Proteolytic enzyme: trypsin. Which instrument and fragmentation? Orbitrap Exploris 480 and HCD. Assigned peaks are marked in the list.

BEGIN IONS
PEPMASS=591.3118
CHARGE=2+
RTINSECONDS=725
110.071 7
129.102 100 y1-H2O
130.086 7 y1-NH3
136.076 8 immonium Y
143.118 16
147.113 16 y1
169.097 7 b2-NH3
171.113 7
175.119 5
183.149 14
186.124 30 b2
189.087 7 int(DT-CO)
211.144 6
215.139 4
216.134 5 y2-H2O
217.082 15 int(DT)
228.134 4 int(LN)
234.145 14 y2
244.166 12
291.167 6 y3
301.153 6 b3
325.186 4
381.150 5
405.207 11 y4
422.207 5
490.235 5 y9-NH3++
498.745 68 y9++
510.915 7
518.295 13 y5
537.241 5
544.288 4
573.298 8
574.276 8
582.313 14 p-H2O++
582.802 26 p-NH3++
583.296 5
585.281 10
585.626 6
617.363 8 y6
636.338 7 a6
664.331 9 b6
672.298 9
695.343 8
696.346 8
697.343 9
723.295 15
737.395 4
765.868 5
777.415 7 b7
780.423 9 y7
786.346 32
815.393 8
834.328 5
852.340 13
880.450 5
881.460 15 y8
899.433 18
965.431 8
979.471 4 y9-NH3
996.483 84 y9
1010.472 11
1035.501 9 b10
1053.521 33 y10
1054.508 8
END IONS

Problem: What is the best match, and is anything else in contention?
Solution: KGDTYVLNGSK - 0.99
Apparently also in the isolation window: GKPLNSYGMSK, charge 2, m/z 591.30; its peaks: y4 (422.207), y6 (672.298), y7 (786.346), y8 (899.433)